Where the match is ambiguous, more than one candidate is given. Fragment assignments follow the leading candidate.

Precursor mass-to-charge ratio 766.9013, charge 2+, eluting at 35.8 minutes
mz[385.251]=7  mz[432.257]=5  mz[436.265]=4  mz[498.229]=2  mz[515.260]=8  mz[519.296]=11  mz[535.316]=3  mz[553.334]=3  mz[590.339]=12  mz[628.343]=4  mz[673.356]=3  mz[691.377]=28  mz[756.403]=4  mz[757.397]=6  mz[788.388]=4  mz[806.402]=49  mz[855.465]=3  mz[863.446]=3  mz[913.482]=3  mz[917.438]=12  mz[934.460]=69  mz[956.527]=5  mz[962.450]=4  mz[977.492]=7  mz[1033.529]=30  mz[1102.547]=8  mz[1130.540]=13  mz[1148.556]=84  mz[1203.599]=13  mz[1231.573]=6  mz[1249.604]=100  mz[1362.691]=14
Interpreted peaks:
ion	m/z
y4	432.257
y7	691.377
y8-H2O	788.388
y8	806.402
y9-NH3	917.438
y9	934.460
y10	1033.529
y11-H2O	1130.540
y11	1148.556
y12	1249.604
y13	1362.691
Peptide matches:
#1 GLLTS[Formyl]VQDTASSVAR, 90%
Modifications: formylation on S5; Theoretical neutral mass: 1531.7842 Da; Mass error: +2.5 ppm; Matched intensity: 77%; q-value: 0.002; Precursor neutral mass: 1531.788 Da

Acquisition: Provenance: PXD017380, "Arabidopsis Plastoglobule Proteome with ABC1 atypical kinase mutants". The sample was obtained from Arabidopsis thaliana. Experimental condition: strain: Col-0; time: 2.5 weeks growth; medium: soil, 16 hour photoperiod. Proteins were cut into peptides with trypsin. Acquired on Q Exactive.